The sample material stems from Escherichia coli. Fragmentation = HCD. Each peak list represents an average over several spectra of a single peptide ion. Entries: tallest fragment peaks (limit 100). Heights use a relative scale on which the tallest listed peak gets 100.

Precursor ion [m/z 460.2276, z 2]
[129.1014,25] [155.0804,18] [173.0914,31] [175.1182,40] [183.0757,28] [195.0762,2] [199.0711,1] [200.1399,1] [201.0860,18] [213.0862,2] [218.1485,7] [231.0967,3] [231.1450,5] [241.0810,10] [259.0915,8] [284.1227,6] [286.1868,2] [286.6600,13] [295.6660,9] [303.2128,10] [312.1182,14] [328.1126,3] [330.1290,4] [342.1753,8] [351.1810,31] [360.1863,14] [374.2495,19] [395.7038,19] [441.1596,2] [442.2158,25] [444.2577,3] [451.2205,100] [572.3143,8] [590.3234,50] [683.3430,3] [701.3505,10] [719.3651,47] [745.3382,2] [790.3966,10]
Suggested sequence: EAEESAKR
Assignment confidence: high
Protein's organism: Escherichia coli
Residues the ladder does not order: none
Marked peaks: 173.0914 -> a2; 175.1182 -> y1; 183.0757 -> b2-H2O; 200.1399 -> int(AK); 201.0860 -> b2; 231.0967 -> int(EE-CO); 231.1450 -> y4^2; 241.0810 -> int(EE-H2O); 259.0915 -> int(EE); 286.1868 -> y2-NH3; 286.6600 -> y5-H2O^2; 295.6660 -> y5^2; 303.2128 -> y2; 312.1182 -> b3-H2O; 330.1290 -> b3; 351.1810 -> y6-H2O^2; 360.1863 -> y6^2; 374.2495 -> y3; 395.7038 -> y7^2; 441.1596 -> b4-H2O; 444.2577 -> y4-NH3; 451.2205 -> p-H2O^2; 572.3143 -> y5-H2O; 590.3234 -> y5; 701.3505 -> y6-H2O; 719.3651 -> y6; 745.3382 -> b7; 790.3966 -> y7